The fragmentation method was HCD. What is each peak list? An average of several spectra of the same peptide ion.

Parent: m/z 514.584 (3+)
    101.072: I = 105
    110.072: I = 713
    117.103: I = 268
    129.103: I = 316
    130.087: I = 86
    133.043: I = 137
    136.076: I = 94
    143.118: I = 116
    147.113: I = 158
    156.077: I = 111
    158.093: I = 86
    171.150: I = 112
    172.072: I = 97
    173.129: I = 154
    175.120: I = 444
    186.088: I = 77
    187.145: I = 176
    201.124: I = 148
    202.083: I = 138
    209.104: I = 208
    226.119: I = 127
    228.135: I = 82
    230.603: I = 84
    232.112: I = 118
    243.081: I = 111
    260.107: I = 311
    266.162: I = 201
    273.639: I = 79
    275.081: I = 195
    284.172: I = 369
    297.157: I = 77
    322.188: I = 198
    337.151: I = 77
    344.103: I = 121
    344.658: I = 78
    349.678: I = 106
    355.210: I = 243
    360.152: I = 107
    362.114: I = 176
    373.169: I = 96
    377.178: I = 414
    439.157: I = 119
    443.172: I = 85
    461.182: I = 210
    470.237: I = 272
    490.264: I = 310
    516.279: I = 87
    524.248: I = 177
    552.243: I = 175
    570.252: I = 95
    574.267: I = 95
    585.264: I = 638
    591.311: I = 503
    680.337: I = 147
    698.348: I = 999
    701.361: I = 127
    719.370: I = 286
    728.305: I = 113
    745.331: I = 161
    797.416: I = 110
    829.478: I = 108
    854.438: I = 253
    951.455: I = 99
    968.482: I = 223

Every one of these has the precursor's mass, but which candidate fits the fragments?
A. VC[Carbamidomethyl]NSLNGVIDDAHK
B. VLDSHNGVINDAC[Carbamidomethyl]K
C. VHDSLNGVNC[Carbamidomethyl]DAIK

(A)
Matches (b and y ions) = 14 for A, 1 for B and 1 for C.

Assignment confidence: firm
Explained peaks:
147.11  y1
284.17  y2
355.21  y3
470.24  y4
585.26  y5
698.35  y6
349.68  y6 2+
797.42  y7
854.44  y8
968.48  y9
260.11  b2
461.18  b4
574.27  b5
745.33  b7
129.10  y1-H2O
130.09  y1-NH3
266.16  y2-H2O
680.34  y6-H2O
951.46  y9-NH3
443.17  b4-H2O
728.31  b7-NH3
232.11  a2
172.07  internal-NG
173.13  internal-SL-CO
201.12  internal-SL
202.08  internal-NS
209.10  internal-AH
228.14  internal-LN
275.08  internal-C[Carbamidomethyl]N
344.10  internal-C[Carbamidomethyl]NS-H2O
362.11  internal-C[Carbamidomethyl]NS
439.16  internal-DDAH
110.07  H immonium
133.04  C(cam) immonium